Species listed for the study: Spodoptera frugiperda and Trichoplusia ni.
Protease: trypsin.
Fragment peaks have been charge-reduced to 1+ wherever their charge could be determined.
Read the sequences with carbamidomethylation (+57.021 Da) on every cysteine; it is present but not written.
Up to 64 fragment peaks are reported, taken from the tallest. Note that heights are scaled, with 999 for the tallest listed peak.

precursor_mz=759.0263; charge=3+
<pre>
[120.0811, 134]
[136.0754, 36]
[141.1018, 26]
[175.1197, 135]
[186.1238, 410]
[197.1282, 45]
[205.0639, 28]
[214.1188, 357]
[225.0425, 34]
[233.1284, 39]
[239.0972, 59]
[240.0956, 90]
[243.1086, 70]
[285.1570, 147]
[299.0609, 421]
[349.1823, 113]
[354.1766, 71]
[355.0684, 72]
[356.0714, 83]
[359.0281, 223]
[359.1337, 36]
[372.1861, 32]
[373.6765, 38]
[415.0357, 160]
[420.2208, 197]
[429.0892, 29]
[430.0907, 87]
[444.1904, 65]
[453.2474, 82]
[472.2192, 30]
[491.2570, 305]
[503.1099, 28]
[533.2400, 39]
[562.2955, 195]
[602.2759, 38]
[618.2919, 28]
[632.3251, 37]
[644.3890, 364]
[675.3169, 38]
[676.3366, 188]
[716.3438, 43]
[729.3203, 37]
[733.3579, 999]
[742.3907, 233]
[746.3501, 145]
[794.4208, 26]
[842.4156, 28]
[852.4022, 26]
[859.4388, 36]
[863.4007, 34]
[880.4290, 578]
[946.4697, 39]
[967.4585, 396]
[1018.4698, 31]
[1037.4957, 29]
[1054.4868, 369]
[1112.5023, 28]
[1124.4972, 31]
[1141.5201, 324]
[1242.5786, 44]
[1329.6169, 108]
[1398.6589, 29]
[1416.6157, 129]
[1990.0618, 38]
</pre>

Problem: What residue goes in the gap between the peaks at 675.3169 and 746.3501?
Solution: Delta = 71.0332; match: alanine (A) (residue mass 71.0371).

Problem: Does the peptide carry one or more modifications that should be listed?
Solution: Reportable modification: yes; oxidation on M6.

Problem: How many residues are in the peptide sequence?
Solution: Length: 24 residues.

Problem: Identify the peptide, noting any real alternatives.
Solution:
1) NVASVM(ox)GALSSTSSSFGNAAASSR (99%)

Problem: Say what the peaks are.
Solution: 175.1197 is y1, 349.1823 is y3, 420.2208 is y4, 491.2570 is y5, 562.2955 is y6, 676.3366 is y7, 733.3579 is y8, 880.4290 is y9, 967.4585 is y10, 1054.4868 is y11, 1141.5201 is y12, 1242.5786 is y13, 1329.6169 is y14, 1416.6157 is y15, 214.1188 is b2, 285.1570 is b3, 372.1861 is b4, 618.2919 is b6, 675.3169 is b7, 746.3501 is b8, 859.4388 is b9, 946.4697 is b10, 716.3438 is y8-NH3, 863.4007 is y9-NH3, 1124.4972 is y12-NH3, 354.1766 is b4-H2O, 453.2474 is b5-H2O, 729.3203 is b8-NH3, 842.4156 is b9-NH3, 186.1238 is a2, 205.0639 is int M(ox)G, 243.1086 is int GNA, 120.0811 is immonium F